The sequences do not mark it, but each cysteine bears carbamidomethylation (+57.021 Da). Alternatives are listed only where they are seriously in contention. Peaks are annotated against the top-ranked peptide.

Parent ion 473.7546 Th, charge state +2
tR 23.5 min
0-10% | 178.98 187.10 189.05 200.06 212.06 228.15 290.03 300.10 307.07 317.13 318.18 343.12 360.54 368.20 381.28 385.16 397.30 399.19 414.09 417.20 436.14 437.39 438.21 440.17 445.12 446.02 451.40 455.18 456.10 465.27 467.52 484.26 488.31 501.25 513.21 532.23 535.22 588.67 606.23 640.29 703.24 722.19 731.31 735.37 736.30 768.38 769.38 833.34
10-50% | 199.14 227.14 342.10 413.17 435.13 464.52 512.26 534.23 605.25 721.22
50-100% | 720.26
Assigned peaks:
720.26 y6
227.14 b2
199.14 a2
435.13 y3
534.23 y4
721.22 y6 iso1
512.26 b5
464.52 parent-H2O++
605.25 y5
342.10 b3
413.17 b4
768.38 b7
178.98 y1
436.14 y3 iso1
535.22 y4 iso1
833.34 y7
484.26 a5
307.07 y2
606.23 y5 iso1
769.38 b7 iso1
703.24 y6-NH3
513.21 b5 iso1
414.09 b4 iso1
Peptide call: LLDAVKQC (very high)
Modifications: only the fixed ones
Molecular formula: C40H71N11O13S
Monoisotopic mass: 945.4954 Da
Precursor mass error: -0.7 ppm
Explained intensity: 78%
Cleavages seen: 7 of 7
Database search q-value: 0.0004
Observed mass: 945.495 Da

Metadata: Sample conditions: run type: standard; material: synthetic tryptic peptide pool. Fragment spectra were generated by CID and measured on Orbitrap Fusion ETD. Low-resolution MS/MS; allow 0.5 m/z on fragment masses. The sample consists of synthetic peptides.